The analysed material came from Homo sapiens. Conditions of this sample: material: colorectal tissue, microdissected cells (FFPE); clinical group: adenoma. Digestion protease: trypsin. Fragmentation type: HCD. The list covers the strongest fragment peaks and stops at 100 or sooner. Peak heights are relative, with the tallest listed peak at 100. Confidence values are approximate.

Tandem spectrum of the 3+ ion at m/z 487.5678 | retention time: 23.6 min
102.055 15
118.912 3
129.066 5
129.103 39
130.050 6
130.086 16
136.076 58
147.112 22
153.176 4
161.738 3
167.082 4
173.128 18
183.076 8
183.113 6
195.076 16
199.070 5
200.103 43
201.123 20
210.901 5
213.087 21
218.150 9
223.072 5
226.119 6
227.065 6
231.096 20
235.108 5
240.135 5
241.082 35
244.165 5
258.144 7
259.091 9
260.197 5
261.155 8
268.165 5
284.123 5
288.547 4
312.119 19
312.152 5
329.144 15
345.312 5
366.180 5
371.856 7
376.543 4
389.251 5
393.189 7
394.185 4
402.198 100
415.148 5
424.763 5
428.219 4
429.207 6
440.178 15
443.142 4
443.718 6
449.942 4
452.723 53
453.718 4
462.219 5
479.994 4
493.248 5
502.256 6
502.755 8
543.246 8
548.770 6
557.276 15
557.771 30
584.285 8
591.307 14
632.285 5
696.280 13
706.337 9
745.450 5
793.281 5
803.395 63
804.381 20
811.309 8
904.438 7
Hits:
* EEAQVTPDSDKNK, 99%
PTMs: none; Chemical formula: C59H97N17O26; Explained intensity: 66%; Bonds covered: 9 of 12; From protein: Filamin-B (FLNB, O75369); Observed mass: 1459.682 Da
Matched peaks: 102.055 [a1]; 129.103 [y1-H2O]; 130.086 [y1-NH3]; 147.112 [y1]; 173.128 [internal VT-CO]; 183.113 [internal VT-H2O]; 200.103 [internal AQ]; 201.123 [internal VT]; 213.087 [internal PD]; 231.096 [a2]; 241.082 [b2-H2O]; 259.091 [b2]; 261.155 [y2]; 312.119 [b3-H2O]; 329.144 [internal EAQ]; 389.251 [y3]; 393.189 [y7-H2O++]; 402.198 [y7++]; 415.148 [internal PDSD]; 440.178 [b4-H2O]; 443.718 [y8-H2O++]; 452.723 [y8++]; 493.248 [y9-H2O++]; 502.256 [y9++]; 557.276 [y10-H2O++]; 557.771 [y10-NH3++]; 591.307 [y5]; 706.337 [y6]; 803.395 [y7]; 904.438 [y8]